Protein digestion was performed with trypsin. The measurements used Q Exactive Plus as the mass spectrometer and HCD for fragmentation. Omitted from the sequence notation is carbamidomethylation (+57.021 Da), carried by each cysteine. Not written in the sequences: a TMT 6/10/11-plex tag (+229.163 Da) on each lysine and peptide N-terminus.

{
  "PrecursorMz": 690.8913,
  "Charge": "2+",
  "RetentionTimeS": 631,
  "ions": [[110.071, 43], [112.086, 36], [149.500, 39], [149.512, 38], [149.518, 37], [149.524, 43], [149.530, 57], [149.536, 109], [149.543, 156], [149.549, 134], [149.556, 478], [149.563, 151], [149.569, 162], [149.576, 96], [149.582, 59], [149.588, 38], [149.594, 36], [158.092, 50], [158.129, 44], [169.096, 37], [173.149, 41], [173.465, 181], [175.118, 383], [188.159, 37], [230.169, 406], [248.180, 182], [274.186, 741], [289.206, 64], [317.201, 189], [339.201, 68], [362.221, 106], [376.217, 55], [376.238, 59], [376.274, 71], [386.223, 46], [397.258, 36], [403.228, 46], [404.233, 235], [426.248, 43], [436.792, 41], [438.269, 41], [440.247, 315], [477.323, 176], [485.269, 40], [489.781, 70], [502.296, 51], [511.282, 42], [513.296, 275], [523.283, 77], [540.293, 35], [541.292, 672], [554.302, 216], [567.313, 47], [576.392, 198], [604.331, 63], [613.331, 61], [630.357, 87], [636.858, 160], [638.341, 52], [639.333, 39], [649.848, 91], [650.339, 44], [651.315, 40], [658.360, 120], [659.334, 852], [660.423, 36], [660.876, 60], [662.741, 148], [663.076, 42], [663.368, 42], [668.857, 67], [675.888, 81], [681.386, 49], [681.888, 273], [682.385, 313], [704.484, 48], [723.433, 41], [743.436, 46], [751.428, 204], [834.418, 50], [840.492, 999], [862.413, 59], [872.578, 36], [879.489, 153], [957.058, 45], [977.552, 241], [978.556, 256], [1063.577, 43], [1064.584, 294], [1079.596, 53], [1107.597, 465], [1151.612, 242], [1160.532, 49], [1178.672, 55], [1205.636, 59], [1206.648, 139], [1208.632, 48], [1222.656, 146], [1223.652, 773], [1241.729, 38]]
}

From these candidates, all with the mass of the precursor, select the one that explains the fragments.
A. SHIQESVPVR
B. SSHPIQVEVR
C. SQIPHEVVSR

Choose B, SSHPIQVEVR. Matched b and y fragment ions: 7 for A, 21 for B and 4 for C.

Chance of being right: 99%
Ion assignments: 110.071 (imm(H)); 112.086 (imm(R-NH3)); 158.092 (y1-NH3); 175.118 (y1); 230.169 (whole tag); 274.186 (y2); 289.206 (a1); 317.201 (b1); 339.201 (internal PIQ); 376.217 (b5++); 376.238 (a2); 386.223 (b2-H2O); 403.228 (y3); 404.233 (b2); 438.269 (internal PIQV); 440.247 (b6++); 485.269 (y4-NH3); 489.781 (b7++); 502.296 (y4); 513.296 (a3); 523.283 (b3-H2O); 541.292 (b3); 554.302 (b8++); 567.313 (internal PIQVE); 613.331 (y5-NH3); 630.357 (y5); 638.341 (b4); 681.888 (precursor-H2O++); 682.385 (precursor-H2O++ isotope); 723.433 (a5); 743.436 (y6); 751.428 (b5); 840.492 (y7); 879.489 (b6); 977.552 (y8); 978.556 (b7); 1064.584 (y9); 1079.596 (a8); 1107.597 (b8)